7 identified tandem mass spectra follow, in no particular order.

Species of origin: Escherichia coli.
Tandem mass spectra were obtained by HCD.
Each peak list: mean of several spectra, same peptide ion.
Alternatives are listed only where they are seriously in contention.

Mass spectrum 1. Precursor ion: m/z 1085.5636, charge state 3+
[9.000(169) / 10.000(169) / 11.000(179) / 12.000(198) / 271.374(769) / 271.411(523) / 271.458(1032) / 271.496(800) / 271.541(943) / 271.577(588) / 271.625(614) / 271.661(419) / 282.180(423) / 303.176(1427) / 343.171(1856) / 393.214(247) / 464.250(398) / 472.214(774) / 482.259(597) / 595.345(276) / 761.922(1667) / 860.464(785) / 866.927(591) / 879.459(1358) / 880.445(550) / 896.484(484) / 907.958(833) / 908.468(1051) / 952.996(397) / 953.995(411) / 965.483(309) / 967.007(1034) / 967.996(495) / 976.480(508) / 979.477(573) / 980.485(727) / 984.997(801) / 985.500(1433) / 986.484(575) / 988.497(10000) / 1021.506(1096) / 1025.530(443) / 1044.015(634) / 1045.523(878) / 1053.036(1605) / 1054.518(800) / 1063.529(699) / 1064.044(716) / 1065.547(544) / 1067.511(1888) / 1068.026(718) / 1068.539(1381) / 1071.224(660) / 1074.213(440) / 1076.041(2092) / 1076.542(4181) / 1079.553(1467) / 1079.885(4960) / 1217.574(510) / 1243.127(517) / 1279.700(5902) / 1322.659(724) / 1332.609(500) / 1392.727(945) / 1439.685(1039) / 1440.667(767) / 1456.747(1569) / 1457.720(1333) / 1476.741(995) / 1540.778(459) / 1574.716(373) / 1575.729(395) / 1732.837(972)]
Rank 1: RADEGKLPLALDSRPPSEAPEETLLHEQR
ID confidence: 90%
Also possible: none found
Calculated monoisotopic mass: 3253.6691 Da; Backbone bonds with an ion: 10 of 28; Organism: Escherichia coli; Order not shown by the fragments: R1-D3, G5-L7, P8-D12, S13-R14, P15-E18, A19-E21, T23-E27
Annotation: 303.18 y_2, 896.48 y_7, 1025.53 y_8, 1322.66 y_11, 1732.84 y_15, 866.93 y_15²⁺, 988.50 y_17²⁺, 1243.13 y_22²⁺, 1456.75 y_26²⁺, 343.17 b_3, 472.21 b_4, 1279.70 b_12, 761.92 b_14²⁺, 967.01 b_18²⁺, 1476.74 b_27²⁺, 1540.78 b_28²⁺, 879.46 y_7-NH3, 979.48 y_17-H2O²⁺, 482.26 b_9-NH3²⁺, 1079.55 precursor-H2O³⁺, 1079.89 precursor-NH3³⁺, 282.18 internal PLA

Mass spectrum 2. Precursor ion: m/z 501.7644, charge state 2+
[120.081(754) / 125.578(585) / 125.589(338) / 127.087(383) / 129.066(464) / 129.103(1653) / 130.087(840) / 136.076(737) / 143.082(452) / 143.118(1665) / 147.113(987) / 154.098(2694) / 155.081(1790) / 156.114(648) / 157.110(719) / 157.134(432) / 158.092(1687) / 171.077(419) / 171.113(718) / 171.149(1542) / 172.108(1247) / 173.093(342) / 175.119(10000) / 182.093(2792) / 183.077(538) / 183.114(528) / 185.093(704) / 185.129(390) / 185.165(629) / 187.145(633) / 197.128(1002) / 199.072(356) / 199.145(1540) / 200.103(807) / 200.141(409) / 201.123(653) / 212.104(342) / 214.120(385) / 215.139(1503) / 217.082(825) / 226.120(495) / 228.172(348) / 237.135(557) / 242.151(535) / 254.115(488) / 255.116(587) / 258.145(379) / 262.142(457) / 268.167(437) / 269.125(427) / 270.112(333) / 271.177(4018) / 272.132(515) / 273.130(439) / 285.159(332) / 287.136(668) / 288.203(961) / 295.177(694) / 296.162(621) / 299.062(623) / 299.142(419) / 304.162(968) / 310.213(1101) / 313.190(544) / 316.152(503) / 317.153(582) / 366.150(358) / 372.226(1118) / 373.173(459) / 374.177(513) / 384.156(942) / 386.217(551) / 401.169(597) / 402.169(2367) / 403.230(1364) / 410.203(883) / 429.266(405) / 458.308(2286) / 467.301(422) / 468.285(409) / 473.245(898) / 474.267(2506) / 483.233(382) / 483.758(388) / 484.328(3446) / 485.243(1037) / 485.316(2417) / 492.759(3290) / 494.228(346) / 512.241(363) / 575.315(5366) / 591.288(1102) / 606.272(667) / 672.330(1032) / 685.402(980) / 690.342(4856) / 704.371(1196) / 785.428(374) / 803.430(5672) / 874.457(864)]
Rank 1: QALDTAVER
ID confidence: 99%
Also possible: none found
Calculated monoisotopic mass: 1001.5142 Da; Backbone bonds with an ion: 8 of 8; Organism: Escherichia coli; Order not shown by the fragments: none
Annotation: 175.12 y_1, 304.16 y_2, 403.23 y_3, 474.27 y_4, 575.32 y_5, 690.34 y_6, 803.43 y_7, 874.46 y_8, 200.10 b_2, 313.19 b_3, 157.11 y_1-H2O, 158.09 y_1-NH3, 287.14 y_2-NH3, 672.33 y_6-H2O, 182.09 b_2-H2O, 183.08 b_2-NH3, 295.18 b_3-H2O, 296.16 b_3-NH3, 410.20 b_4-H2O, 512.24 b_5-NH3, 172.11 a_2, 492.76 precursor-H2O²⁺, 143.12 internal AV-CO, 155.08 internal TA-H2O, 157.13 internal AL-CO, 171.11 internal AV, 173.09 internal TA, 185.13 internal AL, 199.07 internal DT-H2O, 217.08 internal DT

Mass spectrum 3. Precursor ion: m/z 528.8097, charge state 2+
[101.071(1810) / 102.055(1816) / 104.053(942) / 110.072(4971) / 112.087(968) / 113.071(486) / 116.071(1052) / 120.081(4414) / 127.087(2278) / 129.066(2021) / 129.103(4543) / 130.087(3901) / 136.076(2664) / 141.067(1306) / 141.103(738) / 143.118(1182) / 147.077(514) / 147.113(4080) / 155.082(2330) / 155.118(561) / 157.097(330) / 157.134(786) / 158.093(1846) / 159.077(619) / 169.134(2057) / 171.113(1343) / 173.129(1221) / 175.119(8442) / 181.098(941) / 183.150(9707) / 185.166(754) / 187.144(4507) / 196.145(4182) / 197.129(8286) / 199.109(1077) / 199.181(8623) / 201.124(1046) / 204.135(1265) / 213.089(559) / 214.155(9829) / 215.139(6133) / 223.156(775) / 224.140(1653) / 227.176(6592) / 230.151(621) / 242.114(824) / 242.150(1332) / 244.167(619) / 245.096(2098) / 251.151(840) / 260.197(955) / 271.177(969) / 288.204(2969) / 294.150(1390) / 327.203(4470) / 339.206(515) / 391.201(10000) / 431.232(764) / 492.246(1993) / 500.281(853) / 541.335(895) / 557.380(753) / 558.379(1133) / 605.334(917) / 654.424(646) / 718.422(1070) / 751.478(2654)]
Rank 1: QLPILTPM(ox)K
ID confidence: 99%
Also possible: none found
Calculated monoisotopic mass: 1055.6049 Da; Backbone bonds with an ion: 7 of 8; Organism: Escherichia coli; Order not shown by the fragments: Q1-L2
Annotation: 147.11 y_1, 294.15 y_2, 391.20 y_3, 492.25 y_4, 605.33 y_5, 718.42 y_6, 242.15 b_2, 339.21 b_3, 129.10 y_1-H2O, 130.09 y_1-NH3, 230.15 y_2-CH4SO, 327.20 y_3-CH4SO, 541.34 y_5-CH4SO, 654.42 y_6-CH4SO, 751.48 y_7-CH4SO, 224.14 b_2-H2O, 101.07 a_1, 214.16 a_2, 104.05 immonium M

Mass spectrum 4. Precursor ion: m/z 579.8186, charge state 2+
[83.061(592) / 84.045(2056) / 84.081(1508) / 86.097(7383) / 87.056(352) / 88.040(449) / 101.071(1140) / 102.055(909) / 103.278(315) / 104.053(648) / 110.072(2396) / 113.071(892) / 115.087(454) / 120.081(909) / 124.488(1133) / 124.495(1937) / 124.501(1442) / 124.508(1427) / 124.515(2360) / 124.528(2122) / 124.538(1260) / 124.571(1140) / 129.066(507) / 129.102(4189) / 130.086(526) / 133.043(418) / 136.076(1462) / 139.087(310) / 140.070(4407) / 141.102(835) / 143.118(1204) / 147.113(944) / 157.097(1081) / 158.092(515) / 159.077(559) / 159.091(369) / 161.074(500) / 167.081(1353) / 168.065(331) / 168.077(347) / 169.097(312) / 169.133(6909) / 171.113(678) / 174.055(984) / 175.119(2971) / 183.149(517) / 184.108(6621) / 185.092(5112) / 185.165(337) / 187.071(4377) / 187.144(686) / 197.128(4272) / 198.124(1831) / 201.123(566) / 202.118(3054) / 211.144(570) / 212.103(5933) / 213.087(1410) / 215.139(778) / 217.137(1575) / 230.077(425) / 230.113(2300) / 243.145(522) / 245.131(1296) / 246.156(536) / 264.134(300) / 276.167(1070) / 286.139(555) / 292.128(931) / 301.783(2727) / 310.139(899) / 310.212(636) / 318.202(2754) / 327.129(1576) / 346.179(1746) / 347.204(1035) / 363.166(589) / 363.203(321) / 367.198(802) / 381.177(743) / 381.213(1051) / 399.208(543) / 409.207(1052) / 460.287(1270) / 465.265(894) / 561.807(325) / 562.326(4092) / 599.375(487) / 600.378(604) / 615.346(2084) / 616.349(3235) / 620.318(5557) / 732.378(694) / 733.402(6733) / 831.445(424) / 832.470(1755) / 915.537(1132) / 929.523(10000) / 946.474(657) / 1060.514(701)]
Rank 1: QTPVIC(cam)LTAR
ID confidence: 99%
Also possible: none found
Calculated monoisotopic mass: 1157.6227 Da; Backbone bonds with an ion: 8 of 9; Organism: Escherichia coli; Order not shown by the fragments: Q1-T2
Annotation: 175.12 y_1, 246.16 y_2, 347.20 y_3, 460.29 y_4, 620.32 y_5, 733.40 y_6, 832.47 y_7, 929.52 y_8, 465.27 y_8²⁺, 230.11 b_2, 158.09 y_1-NH3, 212.10 b_2-H2O, 213.09 b_2-NH3, 310.14 b_3-NH3, 409.21 b_4-NH3, 101.07 a_1, 202.12 a_2, 310.21 internal PVI, 84.05 immonium Q-NH3, 86.10 immonium L/I, 133.04 immonium C(cam)

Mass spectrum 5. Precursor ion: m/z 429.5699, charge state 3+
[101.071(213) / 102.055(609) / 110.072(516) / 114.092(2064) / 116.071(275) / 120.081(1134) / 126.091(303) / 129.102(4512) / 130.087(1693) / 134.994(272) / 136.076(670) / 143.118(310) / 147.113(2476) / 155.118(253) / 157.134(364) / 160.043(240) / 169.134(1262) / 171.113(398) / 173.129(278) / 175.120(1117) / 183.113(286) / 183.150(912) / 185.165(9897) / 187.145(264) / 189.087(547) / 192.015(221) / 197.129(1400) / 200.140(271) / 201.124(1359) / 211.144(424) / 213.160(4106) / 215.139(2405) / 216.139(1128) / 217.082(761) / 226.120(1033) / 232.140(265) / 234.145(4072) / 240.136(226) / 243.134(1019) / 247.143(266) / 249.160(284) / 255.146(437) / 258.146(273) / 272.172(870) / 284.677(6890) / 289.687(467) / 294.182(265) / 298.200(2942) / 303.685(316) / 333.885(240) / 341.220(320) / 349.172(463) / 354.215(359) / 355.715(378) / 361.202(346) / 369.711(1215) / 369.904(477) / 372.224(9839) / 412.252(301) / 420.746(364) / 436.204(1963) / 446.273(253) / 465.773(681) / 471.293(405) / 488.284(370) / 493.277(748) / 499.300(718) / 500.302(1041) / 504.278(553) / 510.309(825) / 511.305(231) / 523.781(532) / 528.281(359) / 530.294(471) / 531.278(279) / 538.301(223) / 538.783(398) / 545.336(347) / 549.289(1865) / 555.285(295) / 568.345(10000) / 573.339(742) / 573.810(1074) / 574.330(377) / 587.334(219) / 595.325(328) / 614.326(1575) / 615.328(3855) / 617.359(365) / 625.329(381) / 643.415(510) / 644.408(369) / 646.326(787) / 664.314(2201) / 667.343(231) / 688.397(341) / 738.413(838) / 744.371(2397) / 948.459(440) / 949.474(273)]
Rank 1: PLKGNIDLSDSK
ID confidence: 99%
Also possible: none found
Calculated monoisotopic mass: 1285.6878 Da; Backbone bonds with an ion: 10 of 11; Order not shown by the fragments: G4-N5
Annotation: 147.11 y_1, 234.15 y_2, 349.17 y_3, 436.20 y_4, 549.29 y_5, 664.31 y_6, 948.46 y_9, 538.78 y_10²⁺, 595.33 y_11²⁺, 211.14 b_2, 510.31 b_5, 738.41 b_7, 369.71 b_7²⁺, 129.10 y_1-H2O, 130.09 y_1-NH3, 531.28 y_5-H2O, 493.28 b_5-NH3, 247.14 b_5-NH3²⁺, 303.69 b_6-NH3²⁺, 361.20 b_7-NH3²⁺, 183.15 a_2, 511.31 b_5+i, 949.47 y_9+i

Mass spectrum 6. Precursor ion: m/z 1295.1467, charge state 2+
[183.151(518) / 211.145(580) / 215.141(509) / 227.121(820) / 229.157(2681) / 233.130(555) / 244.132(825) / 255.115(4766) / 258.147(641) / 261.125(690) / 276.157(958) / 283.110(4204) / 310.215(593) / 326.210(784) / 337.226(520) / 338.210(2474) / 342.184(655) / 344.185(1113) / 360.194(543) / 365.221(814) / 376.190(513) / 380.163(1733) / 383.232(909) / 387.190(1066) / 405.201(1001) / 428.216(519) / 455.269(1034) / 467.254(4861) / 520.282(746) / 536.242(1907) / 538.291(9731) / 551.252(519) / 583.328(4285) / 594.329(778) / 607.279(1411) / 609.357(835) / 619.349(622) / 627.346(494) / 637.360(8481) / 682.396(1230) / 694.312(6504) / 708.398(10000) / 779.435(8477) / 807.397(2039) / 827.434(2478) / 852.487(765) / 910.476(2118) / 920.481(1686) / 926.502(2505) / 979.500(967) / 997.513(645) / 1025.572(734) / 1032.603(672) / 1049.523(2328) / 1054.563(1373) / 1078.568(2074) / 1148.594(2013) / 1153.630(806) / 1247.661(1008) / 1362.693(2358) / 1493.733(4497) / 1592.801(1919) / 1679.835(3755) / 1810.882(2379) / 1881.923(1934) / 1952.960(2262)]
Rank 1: Q(pyro)IIEAVAAMSVMDVVELISAMEEK
ID confidence: 99%
Also possible: none found
Calculated monoisotopic mass: 2588.2787 Da; Backbone bonds with an ion: 20 of 23; Organism: Escherichia coli; Order not shown by the fragments: Q1-I3, E23-K24
Annotation: 276.16 y_2, 405.20 y_3, 536.24 y_4, 607.28 y_5, 694.31 y_6, 807.40 y_7, 920.48 y_8, 1049.52 y_9, 1148.59 y_10, 1247.66 y_11, 1362.69 y_12, 1493.73 y_13, 1592.80 y_14, 1679.84 y_15, 1810.88 y_16, 1881.92 y_17, 1952.96 y_18, 338.21 b_3, 467.25 b_4, 538.29 b_5, 637.36 b_6, 708.40 b_7, 779.44 b_8, 910.48 b_9, 997.51 b_10, 258.15 y_2-H2O, 387.19 y_3-H2O, 520.28 b_5-H2O, 619.35 b_6-H2O, 979.50 b_10-H2O, 1078.57 b_11-H2O, 310.22 a_3, 609.36 a_6

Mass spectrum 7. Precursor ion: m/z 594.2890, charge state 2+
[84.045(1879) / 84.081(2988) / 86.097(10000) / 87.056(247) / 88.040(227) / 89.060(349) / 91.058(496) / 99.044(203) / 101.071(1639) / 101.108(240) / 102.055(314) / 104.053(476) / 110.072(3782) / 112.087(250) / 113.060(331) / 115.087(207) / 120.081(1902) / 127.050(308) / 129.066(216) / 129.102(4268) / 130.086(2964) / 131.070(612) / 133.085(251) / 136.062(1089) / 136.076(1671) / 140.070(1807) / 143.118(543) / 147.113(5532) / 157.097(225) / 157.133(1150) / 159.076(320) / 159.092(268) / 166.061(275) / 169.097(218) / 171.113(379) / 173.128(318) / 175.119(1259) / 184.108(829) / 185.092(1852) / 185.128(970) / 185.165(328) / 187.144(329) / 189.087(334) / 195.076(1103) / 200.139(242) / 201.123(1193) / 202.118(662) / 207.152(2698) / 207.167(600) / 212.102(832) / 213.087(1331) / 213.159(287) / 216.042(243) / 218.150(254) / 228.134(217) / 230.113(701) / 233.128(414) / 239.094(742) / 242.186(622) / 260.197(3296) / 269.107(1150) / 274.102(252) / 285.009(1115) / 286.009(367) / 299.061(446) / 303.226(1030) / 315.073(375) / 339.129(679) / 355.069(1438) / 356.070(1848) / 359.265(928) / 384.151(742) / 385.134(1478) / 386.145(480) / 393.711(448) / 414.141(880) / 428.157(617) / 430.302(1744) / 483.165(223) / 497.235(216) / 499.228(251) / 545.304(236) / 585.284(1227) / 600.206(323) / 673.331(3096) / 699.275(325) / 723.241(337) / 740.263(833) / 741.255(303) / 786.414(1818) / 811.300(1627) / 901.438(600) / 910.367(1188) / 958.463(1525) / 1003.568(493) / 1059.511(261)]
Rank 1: QTGDLY(ph)AVLK
ID confidence: 99%
Also possible: none found
Calculated monoisotopic mass: 1186.5635 Da; Backbone bonds with an ion: 9 of 9; Organism: Escherichia coli; Order not shown by the fragments: none
Annotation: 147.11 y_1, 260.20 y_2, 359.27 y_3, 430.30 y_4, 673.33 y_5, 786.41 y_6, 393.71 y_6²⁺, 901.44 y_7, 958.46 y_8, 1059.51 y_9, 230.11 b_2, 129.10 y_1-H2O, 130.09 y_1-NH3, 242.19 y_2-H2O, 212.10 b_2-H2O, 213.09 b_2-NH3, 384.15 b_4-H2O, 385.13 b_4-NH3, 497.24 b_5-H2O, 740.26 b_6-H2O, 741.26 b_6-NH3, 811.30 b_7-H2O, 910.37 b_8-H2O, 101.07 a_1, 202.12 a_2, 545.30 precursor-H3PO4²⁺, 585.28 precursor-H2O²⁺, 143.12 internal AV-CO, 159.08 internal TG, 171.11 internal AV, 185.17 internal VL-CO, 213.16 internal VL, 274.10 internal TGD, 315.07 internal Y(ph)A, 414.14 internal Y(ph)AV, 428.16 internal LY(ph)A, 84.05 immonium Q-NH3, 84.08 immonium K-NH3, 86.10 immonium L/I, 88.04 immonium D, 101.11 immonium K, 136.08 immonium Y, 216.04 immonium Y(ph)